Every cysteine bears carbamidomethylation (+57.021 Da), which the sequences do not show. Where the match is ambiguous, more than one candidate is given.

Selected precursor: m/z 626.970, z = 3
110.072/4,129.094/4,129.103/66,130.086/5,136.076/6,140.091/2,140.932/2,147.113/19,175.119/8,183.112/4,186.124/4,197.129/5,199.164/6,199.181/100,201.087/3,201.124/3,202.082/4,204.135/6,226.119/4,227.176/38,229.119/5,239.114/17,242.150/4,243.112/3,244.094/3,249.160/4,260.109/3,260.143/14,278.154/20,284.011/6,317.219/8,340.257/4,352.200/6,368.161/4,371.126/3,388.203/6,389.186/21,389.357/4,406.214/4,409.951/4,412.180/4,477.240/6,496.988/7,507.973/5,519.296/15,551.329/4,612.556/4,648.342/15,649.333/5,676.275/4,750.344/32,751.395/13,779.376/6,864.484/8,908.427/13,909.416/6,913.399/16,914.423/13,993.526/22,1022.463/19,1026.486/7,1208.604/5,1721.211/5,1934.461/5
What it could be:
- ILDSNEGKNEMEIQMK [high, 99%]
Modifications: none | Chemical formula: C77H131N21O29S2 | Theoretical neutral mass: 1877.8863 Da | Explained intensity: 58% | Order taken from the database: D3-K8
Peak assignments: {"129.10": "y1-H2O", "130.09": "y1-NH3", "147.11": "y1", "186.12": "GK internal", "199.18": "a2", "201.12": "LD-CO internal", "202.08": "SN internal", "227.18": "b2", "229.12": "LD internal", "242.15": "IQ internal", "244.09": "NE internal", "260.11": "QM internal", "260.14": "y2-H2O", "278.15": "y2", "388.20": "y3-H2O", "389.19": "y3-NH3", "406.21": "y3", "477.24": "b9-H2O^2", "519.30": "y4", "648.34": "y5", "779.38": "y6", "908.43": "y7", "1022.46": "y8"}

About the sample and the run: The origin of the sample is Homo sapiens. Proteins were cut into peptides with trypsin. Fragmentation type: HCD.